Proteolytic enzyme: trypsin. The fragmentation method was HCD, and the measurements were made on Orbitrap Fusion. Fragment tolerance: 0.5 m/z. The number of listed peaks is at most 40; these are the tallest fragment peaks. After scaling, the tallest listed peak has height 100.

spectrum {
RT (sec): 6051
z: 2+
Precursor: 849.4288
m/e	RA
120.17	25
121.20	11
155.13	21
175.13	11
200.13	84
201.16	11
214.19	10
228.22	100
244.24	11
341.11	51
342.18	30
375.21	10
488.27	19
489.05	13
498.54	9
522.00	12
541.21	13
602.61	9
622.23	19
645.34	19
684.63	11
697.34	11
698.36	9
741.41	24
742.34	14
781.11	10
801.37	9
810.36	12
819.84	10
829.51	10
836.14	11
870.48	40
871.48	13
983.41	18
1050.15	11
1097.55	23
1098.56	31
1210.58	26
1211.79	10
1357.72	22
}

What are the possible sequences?
NILFINLEGWYC[Carbamidomethyl]R
Certainty: 0.99

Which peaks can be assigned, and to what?
228.22 is b2 | 200.13 is a2 | 341.11 is b3 | 870.48 is y6 | 1210.58 is y9 | 120.17 is immonium F | 741.41 is y5 | 1097.55 is y8 | 1357.72 is y10 | 488.27 is b4 | 983.41 is y7 | 742.34 is y5 isotope | 871.48 is y6 isotope | 697.34 is b6-H2O | 175.13 is y1

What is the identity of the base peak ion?
m/z 228.22 = b2; the first 2 residues (NI), charge 1+.